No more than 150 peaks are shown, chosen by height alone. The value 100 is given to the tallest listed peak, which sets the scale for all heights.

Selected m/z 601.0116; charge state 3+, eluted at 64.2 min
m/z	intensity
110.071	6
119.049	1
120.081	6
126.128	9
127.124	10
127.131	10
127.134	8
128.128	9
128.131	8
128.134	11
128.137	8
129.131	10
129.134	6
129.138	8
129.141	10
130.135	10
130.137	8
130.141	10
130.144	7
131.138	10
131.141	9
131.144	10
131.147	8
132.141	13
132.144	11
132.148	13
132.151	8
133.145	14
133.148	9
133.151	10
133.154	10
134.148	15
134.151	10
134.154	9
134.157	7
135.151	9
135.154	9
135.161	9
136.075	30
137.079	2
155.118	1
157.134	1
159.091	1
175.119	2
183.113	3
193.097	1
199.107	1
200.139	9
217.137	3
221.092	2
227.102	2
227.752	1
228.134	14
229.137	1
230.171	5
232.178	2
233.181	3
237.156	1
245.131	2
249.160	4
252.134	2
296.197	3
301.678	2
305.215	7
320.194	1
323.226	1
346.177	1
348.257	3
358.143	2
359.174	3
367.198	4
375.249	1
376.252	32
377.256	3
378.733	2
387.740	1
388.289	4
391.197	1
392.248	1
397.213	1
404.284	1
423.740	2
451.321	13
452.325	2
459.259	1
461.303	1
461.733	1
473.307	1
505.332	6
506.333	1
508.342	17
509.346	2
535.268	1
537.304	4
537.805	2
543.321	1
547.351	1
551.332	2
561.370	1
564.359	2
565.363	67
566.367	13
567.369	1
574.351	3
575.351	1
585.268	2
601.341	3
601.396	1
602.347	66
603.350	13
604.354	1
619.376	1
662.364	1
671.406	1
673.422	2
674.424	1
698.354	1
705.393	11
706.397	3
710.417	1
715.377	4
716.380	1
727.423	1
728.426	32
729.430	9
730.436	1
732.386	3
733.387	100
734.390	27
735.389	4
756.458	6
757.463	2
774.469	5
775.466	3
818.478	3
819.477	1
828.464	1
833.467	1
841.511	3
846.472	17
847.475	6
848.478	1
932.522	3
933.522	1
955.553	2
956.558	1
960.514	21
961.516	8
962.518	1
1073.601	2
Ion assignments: 451.321 y1+ +K(tmtpro), 508.342 y2+ +G, 565.363 y3+ +G, 728.426 y4+ +Y, 841.511 y5+ +L, 955.553 y6+ +N, 376.252 b1+ +(tmtpro)-A, 473.307 b2+ +P, 733.387 b4+ +EM, 846.472 b5+ +I, 960.514 b6+ +N, 1073.601 b7+ +L, 547.351 y3-H2O+, 710.417 y4-H2O+, 715.377 b4-H2O+, 828.464 b5-H2O+, 348.257 a1+, 574.351 a3+, 705.393 a4+, 818.478 a5+, 932.522 a6+, 193.097 internal YG-CO, 199.107 internal PE-CO, 200.139 internal IN-CO, 217.137 internal MI-CO, 221.092 internal YG, 227.102 internal PE, 228.134 internal IN, 245.131 internal MI, 358.143 internal PEM, 359.174 internal MIN, 391.197 internal NLY, 585.268 internal PEMIN, 698.354 internal PEMINL, 136.075 immonium Y, 305.215 intact tag, 126.128 reporter ion, 127.124 reporter ion, 127.131 reporter ion, 127.134 reporter ion, 128.128 reporter ion, 128.131 reporter ion, 128.134 reporter ion, 128.137 reporter ion, 129.131 reporter ion, 129.134 reporter ion, 129.138 reporter ion, 129.141 reporter ion, 130.135 reporter ion, 130.137 reporter ion, 130.141 reporter ion, 130.144 reporter ion, 131.138 reporter ion, 131.141 reporter ion, 131.144 reporter ion, 131.147 reporter ion, 132.141 reporter ion, 132.144 reporter ion, 132.148 reporter ion, 132.151 reporter ion, 133.145 reporter ion, 133.148 reporter ion, 133.151 reporter ion, 133.154 reporter ion, 134.148 reporter ion, 134.151 reporter ion, 134.154 reporter ion, 134.157 reporter ion, 135.151 reporter ion, 135.154 reporter ion, 135.161 reporter ion, 137.079 immonium Y iso1, 229.137 internal IN iso1, 377.256 b1+ iso1, 452.325 y1+ iso1, 509.346 y2+ iso1, 566.367 y3+ iso1, 567.369 y3+ iso2, 575.351 a3+ iso1, 706.397 a4+ iso1, 716.380 b4-H2O+ iso1, 729.430 y4+ iso1, 730.436 y4+ iso2, 734.390 b4+ iso1, 735.389 b4+ iso2, 819.477 a5+ iso1, 847.475 b5+ iso1, 848.478 b5+ iso2, 933.522 a6+ iso1, 956.558 y6+ iso1, 961.516 b6+ iso1, 962.518 b6+ iso2
Putative peptide: (tmtpro)-APEMINLYGGK(tmtpro) (0.99)
Elemental formula: C69[13C]14H135N15[15N]4O22S; Calculated monoisotopic mass: 1800.0101 Da; Error: +1.6 ppm; Intensity explained: 81%; Bonds covered: 9 of 10; Protein match: BMP-2-inducible protein kinase (BMP2K, Q9NSY1); Species: Homo sapiens; Neutral mass: 1800.013 Da; Order taken from the database: E3-M4

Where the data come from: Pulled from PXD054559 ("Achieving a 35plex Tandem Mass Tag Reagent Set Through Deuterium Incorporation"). Species of origin: Homo sapiens. Experimental condition: material: cells. For digestion, trypsin was used. The peptide ions were fragmented by HCD.